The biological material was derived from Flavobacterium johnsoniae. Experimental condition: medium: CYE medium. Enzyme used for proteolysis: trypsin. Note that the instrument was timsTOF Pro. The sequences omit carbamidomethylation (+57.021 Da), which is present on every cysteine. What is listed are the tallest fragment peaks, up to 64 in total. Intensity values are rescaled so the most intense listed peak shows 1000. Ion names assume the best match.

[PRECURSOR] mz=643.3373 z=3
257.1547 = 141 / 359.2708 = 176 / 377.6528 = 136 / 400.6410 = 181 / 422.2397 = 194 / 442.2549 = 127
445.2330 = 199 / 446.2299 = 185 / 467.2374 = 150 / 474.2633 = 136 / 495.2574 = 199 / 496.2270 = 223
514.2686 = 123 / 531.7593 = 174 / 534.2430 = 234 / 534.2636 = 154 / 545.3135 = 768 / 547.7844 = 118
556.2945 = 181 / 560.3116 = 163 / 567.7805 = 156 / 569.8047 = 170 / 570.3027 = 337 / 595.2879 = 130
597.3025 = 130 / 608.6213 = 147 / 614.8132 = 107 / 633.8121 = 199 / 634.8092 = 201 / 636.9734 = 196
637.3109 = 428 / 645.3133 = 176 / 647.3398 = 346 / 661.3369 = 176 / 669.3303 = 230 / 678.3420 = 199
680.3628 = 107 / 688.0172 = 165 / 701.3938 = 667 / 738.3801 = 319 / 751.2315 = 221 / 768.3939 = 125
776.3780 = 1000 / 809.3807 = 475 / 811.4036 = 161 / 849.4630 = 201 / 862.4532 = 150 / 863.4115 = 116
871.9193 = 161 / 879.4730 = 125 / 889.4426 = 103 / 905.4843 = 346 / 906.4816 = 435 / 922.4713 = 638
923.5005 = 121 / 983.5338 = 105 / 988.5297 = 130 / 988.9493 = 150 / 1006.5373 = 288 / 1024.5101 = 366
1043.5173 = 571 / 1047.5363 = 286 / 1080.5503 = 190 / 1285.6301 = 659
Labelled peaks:
- 474.2633: y4+
- 495.2574: y10-NH3++
- 531.7593: b10-H2O++
- 545.3135: y5+
- 560.3116: y11++
- 633.8121: b12-H2O++
- 678.3420: b6+
- 701.3938: y7+
- 768.3939: y15++
- 809.3807: b7+
- 905.4843: y9+
- 922.4713: b8+
- 988.5297: y10-H2O+
- 1006.5373: y10+
- 1080.5503: b10+
Candidate sequences:
1) KYTVADMITGFGVAEAVR: very strong
PTMs: none; Calculated mass: 1926.9873 Da; Matched intensity: 30%; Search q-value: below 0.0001; Order not fixed by the main ion series: K1-T3, V4-D6, G12-V13, E15-R18